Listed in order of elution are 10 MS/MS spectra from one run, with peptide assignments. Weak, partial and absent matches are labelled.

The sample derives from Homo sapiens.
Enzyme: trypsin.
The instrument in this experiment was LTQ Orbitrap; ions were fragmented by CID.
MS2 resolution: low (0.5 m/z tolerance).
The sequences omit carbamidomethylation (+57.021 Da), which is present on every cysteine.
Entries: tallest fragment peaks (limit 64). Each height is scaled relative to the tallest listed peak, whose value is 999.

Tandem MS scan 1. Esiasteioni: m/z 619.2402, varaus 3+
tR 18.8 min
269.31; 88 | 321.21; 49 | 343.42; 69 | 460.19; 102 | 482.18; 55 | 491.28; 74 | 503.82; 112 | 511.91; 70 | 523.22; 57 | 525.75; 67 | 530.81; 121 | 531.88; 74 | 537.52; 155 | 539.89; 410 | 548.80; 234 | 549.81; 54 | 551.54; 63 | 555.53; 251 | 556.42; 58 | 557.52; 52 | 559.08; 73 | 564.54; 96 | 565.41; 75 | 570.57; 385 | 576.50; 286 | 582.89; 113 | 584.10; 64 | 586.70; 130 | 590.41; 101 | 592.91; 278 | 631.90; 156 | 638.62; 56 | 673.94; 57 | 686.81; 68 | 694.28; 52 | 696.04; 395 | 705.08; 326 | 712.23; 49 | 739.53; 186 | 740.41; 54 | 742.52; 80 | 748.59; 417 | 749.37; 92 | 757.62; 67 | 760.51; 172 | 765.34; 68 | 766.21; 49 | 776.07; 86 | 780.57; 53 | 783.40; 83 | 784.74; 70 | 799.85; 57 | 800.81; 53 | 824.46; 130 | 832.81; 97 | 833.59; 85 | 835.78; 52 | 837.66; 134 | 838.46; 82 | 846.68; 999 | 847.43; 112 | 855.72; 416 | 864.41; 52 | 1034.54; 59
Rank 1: EGTCPEAPTDECKPVK and a calcium ion in place of two protons (+37.947 Da), position not fixed by the fragments
Estimated probability: 90%
Source protein: Serotransferrin (TF, P02787)
Explained peaks: 343.42 is y3; 491.28 is b9++; 537.52 is y9++; 539.89 is b10-H2O++; 548.80 is b10++; 576.50 is y15+++; 696.04 is y12-H2O++; 705.08 is y12++; 712.23 is b6; 760.51 is y6; 776.07 is y13-H2O++; 783.40 is b7; 784.74 is y13++; 855.72 is b15++

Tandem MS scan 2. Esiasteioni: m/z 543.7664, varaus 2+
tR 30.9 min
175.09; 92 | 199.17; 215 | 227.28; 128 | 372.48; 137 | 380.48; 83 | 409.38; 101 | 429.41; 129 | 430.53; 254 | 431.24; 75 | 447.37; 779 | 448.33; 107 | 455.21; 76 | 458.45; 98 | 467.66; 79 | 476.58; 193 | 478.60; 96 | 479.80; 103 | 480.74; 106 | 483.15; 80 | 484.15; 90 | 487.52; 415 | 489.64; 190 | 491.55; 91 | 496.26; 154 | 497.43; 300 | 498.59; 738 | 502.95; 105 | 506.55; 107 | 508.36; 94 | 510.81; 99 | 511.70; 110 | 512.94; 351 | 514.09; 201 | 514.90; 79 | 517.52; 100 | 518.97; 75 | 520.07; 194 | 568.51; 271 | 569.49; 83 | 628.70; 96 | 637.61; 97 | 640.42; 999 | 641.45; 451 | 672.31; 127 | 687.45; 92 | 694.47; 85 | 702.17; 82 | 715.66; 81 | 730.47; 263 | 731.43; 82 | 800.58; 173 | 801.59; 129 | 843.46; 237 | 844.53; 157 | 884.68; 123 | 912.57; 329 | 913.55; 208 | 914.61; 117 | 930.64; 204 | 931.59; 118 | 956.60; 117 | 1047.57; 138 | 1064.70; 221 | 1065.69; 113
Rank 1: LLIYDASNR, carrying a sodium ion in place of a proton (+21.982 Da) at an undetermined site
Estimated probability: 90%
Explained peaks: 175.09 is y1; 199.17 is a2; 227.28 is b2; 447.37 is y4; 448.33 is y4 isotope; 487.52 is y8++; 640.42 is b5; 641.45 is b5 isotope; 843.46 is y7-NH3; 844.53 is y7-NH3 isotope; 912.57 is b8; 913.55 is b8 isotope

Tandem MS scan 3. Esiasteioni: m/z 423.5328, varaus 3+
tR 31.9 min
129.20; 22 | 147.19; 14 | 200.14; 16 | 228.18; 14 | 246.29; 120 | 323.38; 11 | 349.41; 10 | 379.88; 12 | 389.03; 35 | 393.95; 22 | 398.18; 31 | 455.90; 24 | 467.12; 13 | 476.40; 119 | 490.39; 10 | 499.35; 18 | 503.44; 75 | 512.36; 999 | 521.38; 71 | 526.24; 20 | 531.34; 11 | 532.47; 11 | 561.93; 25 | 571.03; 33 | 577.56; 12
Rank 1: NILTSNNIDVK, carrying a calcium ion in place of two protons (+37.947 Da) at an undetermined site
Estimated probability: 90%
Source protein: Apolipoprotein D (APOD, P05090)
Explained peaks: 129.20 is y1-H2O; 246.29 is y2; 455.90 is y8-H2O++; 503.44 is b9-H2O++; 512.36 is y4; 521.38 is y9++; 561.93 is b10++

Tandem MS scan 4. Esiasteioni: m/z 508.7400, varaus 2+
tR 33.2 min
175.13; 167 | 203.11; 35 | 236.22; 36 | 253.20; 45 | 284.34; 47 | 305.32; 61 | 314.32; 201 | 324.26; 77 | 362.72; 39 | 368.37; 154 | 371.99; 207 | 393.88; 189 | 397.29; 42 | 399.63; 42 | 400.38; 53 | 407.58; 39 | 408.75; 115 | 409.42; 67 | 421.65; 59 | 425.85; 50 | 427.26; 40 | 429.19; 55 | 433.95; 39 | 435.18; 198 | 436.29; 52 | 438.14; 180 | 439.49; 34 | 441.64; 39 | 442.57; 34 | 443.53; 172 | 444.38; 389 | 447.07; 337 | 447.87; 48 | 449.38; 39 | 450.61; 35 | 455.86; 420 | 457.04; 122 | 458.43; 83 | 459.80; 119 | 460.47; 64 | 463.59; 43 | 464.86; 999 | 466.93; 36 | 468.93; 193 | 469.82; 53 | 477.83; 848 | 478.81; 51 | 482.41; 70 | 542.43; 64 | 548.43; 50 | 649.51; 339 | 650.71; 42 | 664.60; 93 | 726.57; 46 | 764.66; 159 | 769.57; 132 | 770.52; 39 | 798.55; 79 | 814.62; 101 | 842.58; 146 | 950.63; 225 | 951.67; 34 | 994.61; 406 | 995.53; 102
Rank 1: TEDTIFLR with a sodium ion in place of a proton (+21.982 Da) (unlocalised)
Estimated probability: 40%
Explained peaks: 175.13 is y1; 253.20 is b2; 368.37 is b3; 435.18 is y3; 436.29 is y3 isotope; 458.43 is y7++; 548.43 is y4; 649.51 is y5; 650.71 is y5 isotope; 764.66 is y6; 842.58 is b7

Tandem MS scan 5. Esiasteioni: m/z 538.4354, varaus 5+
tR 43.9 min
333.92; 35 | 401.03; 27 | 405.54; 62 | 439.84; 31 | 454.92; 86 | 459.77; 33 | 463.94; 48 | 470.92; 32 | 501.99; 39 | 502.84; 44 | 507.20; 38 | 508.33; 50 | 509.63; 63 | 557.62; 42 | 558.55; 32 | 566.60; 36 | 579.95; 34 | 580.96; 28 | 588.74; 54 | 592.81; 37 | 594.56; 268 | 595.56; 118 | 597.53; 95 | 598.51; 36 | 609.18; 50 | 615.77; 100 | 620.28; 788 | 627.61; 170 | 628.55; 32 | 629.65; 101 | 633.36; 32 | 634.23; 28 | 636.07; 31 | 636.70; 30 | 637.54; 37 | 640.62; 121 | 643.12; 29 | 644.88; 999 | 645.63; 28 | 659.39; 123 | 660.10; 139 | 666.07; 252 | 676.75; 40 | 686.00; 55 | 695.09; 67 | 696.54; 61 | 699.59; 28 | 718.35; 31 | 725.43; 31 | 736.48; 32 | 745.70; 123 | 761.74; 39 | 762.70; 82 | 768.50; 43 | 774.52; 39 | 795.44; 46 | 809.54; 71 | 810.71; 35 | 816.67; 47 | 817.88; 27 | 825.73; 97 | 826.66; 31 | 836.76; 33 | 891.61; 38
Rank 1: LVRPEVDVMCTAFHDNEETFLK with a calcium ion in place of two protons (+37.947 Da); the site is not settled
Estimated probability: 90%
Source protein: Albumin (ALB, P02768)
Explained peaks: 454.92 is b8++; 508.33 is y4; 594.56 is y14+++; 620.28 is y5-NH3; 627.61 is y15+++; 637.54 is y5; 659.39 is y10++; 666.07 is y16+++; 745.70 is y12++; 809.54 is b7; 810.71 is b7 isotope; 825.73 is y13++

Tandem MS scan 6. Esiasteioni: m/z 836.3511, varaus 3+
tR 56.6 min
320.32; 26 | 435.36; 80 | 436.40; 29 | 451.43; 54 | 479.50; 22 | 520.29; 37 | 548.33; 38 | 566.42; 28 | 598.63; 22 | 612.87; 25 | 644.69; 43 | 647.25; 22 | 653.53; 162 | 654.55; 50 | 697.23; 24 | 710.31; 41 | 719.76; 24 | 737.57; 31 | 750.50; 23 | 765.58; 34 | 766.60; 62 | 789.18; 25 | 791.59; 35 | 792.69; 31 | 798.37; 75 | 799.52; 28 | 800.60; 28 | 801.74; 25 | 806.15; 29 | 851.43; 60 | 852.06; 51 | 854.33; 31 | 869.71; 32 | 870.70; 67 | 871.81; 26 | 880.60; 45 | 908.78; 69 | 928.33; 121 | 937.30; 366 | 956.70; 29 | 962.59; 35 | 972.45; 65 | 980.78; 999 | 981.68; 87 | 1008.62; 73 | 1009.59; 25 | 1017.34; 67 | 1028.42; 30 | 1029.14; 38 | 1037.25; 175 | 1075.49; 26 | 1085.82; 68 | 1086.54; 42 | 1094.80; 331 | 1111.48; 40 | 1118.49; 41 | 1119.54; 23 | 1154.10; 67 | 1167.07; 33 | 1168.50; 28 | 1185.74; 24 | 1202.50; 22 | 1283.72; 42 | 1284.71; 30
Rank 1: DGFDISGNPWICDQNLSDLYR + a sodium ion in place of a proton (+21.982 Da) (site open)
Estimated probability: 90%
Source protein: Leucine-rich alpha-2-glycoprotein (LRG1, P02750)
Explained peaks: 435.36 is b4; 436.40 is b4 isotope; 451.43 is y3; 548.33 is b5; 566.42 is y4; 653.53 is y5 or y10++; 750.50 is b13++; 766.60 is y6; 880.60 is y7; 928.33 is b16++ or y15-H2O++; 937.30 is y15++; 980.78 is y16++; 1008.62 is y8; 1009.59 is y8 isotope; 1037.25 is y17++; 1094.80 is y18++

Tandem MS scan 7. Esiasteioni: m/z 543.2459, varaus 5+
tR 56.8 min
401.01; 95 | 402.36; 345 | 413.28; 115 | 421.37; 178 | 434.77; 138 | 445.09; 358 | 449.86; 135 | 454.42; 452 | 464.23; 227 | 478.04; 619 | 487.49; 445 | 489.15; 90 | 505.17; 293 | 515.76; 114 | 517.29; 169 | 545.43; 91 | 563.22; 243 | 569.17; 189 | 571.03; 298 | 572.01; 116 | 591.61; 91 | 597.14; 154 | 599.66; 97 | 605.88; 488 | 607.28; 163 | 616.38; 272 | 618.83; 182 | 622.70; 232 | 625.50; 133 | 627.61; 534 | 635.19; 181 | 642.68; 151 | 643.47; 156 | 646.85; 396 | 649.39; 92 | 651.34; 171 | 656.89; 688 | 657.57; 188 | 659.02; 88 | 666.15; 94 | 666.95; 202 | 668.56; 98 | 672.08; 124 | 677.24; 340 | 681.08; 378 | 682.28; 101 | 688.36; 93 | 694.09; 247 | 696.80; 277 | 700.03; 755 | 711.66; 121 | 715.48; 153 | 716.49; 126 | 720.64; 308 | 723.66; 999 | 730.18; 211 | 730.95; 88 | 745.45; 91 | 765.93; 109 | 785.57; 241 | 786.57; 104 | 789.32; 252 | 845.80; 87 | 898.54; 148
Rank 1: not identified

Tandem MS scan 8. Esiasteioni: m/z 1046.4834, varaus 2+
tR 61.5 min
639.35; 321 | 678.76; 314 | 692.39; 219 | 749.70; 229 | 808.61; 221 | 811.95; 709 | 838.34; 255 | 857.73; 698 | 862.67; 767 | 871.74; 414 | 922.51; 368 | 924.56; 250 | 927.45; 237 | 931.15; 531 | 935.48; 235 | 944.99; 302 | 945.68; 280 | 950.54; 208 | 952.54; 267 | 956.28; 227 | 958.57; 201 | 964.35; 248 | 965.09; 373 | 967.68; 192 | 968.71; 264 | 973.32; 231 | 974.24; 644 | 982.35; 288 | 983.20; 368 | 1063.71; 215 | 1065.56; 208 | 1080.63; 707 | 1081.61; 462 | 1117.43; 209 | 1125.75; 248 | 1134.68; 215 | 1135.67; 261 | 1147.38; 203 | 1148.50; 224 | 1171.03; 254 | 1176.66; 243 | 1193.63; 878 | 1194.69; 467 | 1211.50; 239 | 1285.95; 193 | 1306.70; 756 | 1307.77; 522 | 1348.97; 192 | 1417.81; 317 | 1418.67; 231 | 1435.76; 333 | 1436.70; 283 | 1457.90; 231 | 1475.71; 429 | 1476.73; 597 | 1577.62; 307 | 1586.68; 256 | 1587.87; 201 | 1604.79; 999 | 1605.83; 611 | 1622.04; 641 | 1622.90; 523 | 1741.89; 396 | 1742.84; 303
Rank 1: EDLIWELLNQAQEHFGK plus a sodium ion in place of a proton (+21.982 Da), site not determined
Estimated probability: 90%
Source protein: Serotransferrin (TF, P02787)
Explained peaks: 639.35 is y5; 838.34 is y7; 924.56 is y15++; 944.99 is b15++; 1080.63 is y9; 1081.61 is y9 isotope; 1176.66 is y10-NH3; 1193.63 is y10; 1194.69 is y10 isotope; 1306.70 is y11; 1307.77 is y11 isotope; 1435.76 is y12; 1436.70 is y12 isotope; 1604.79 is b13; 1605.83 is b13 isotope; 1741.89 is b14; 1742.84 is b14 isotope

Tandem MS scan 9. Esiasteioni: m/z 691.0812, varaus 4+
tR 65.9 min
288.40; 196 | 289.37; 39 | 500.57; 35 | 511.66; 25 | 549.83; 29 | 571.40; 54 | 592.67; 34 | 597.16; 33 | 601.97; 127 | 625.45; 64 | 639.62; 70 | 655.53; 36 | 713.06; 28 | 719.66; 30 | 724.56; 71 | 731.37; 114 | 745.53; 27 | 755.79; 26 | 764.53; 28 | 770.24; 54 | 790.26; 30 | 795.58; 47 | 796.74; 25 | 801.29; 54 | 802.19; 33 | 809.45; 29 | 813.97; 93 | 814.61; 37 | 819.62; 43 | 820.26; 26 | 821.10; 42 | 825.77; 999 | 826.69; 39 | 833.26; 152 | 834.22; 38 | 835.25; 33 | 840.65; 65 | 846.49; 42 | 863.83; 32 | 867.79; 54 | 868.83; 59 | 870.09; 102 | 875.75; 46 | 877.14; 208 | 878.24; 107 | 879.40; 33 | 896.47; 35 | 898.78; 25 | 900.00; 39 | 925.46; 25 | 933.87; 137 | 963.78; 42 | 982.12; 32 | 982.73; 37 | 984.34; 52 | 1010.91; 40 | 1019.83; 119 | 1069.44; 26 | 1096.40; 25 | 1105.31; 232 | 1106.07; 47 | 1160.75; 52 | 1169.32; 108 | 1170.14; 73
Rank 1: HQMDLVATLSQLGLQELFQAPDLR and a calcium ion in place of two protons (+37.947 Da), position not fixed by the fragments
Estimated probability: 40%
Explained peaks: 288.40 is y2; 500.57 is y4; 571.40 is y5; 625.45 is b5; 713.06 is y12++; 724.56 is b6; 795.58 is b7; 796.74 is b7 isotope; 846.49 is y7; 877.14 is y15++; 896.47 is b8; 933.87 is y16++; 984.34 is y17++; 1019.83 is y18++; 1069.44 is y19++

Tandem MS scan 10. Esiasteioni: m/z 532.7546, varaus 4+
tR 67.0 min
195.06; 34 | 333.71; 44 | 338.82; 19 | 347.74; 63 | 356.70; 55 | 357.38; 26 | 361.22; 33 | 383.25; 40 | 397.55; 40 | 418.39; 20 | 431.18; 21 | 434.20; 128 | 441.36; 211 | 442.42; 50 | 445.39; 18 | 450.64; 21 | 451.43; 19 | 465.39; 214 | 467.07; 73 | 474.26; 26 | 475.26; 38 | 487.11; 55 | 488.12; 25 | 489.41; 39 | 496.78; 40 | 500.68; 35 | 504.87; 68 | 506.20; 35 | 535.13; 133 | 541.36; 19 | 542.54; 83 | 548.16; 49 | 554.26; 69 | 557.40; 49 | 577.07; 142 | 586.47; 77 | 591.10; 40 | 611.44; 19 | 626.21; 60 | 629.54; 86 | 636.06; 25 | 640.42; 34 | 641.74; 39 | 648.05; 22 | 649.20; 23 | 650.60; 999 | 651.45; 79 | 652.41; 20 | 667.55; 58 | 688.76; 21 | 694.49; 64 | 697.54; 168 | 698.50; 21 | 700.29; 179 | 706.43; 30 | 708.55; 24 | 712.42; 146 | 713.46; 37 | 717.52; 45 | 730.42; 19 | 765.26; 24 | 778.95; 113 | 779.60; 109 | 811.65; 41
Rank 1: ELDRDTVFALVNYIFFK and a calcium ion in place of two protons (+37.947 Da), position not fixed by the fragments
Estimated probability: 90%
Source protein: Alpha-1-antitrypsin (SERPINA1, P01009)
Explained peaks: 434.20 is b7++; 441.36 is y3; 442.42 is y3 isotope; 535.13 is b4-NH3 or b9-NH3++; 697.54 is b12-H2O++; 717.52 is y5; 778.95 is b13-H2O++